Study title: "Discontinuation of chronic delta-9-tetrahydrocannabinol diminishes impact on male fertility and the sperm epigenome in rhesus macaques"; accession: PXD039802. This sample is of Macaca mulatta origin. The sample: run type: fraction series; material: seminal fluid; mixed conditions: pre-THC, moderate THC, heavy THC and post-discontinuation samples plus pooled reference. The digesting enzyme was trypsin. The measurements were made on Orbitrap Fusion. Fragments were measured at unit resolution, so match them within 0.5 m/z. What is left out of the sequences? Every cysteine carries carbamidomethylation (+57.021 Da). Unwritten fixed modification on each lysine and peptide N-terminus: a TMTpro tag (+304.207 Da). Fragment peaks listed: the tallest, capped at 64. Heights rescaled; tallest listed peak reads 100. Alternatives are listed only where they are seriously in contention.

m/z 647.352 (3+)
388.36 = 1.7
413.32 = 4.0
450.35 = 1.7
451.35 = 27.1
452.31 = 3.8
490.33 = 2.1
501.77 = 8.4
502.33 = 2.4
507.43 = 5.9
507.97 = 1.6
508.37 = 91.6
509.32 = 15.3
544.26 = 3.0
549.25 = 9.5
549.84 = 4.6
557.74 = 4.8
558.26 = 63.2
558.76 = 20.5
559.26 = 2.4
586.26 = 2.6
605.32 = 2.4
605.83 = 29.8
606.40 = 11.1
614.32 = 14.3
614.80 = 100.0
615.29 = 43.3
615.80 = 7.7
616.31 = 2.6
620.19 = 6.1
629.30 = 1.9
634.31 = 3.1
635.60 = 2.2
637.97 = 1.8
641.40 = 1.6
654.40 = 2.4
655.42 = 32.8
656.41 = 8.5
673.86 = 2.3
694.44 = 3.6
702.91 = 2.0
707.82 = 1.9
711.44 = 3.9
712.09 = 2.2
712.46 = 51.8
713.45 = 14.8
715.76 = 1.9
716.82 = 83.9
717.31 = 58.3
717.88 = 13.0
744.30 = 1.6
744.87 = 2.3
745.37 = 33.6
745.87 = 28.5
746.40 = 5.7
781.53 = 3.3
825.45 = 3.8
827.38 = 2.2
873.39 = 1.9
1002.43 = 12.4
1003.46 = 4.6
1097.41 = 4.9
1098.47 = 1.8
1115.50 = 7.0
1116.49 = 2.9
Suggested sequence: YM[+15.9949]EEEILGFGK, confident, 99%
Theoretical neutral mass: 1939.0258 Da | Bonds covered: 8 of 10 | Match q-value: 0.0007 | Species: Macaca mulatta | Neutral mass: 1939.034 Da | Order not shown by the fragments: Y1-M2
Assigned peaks: y5^2 413.32; y1 451.35; y1+i 452.31; y2-18 490.33; b5^2 501.77; y2 508.37; y2+i 509.32; b6-18^2 549.25; b6^2 558.26; b7-18^2 605.83; b7^2 614.80; b2 615.29; b8-18^2 634.31; y3 655.42; y3+i 656.41; y4-18 694.44; y4 712.46; y4+i 713.45; b9^2 716.82; b10^2 745.37; y5 825.45; b4 873.39; b5 1002.43; b5+i 1003.46; b6 1115.50; b6+i 1116.49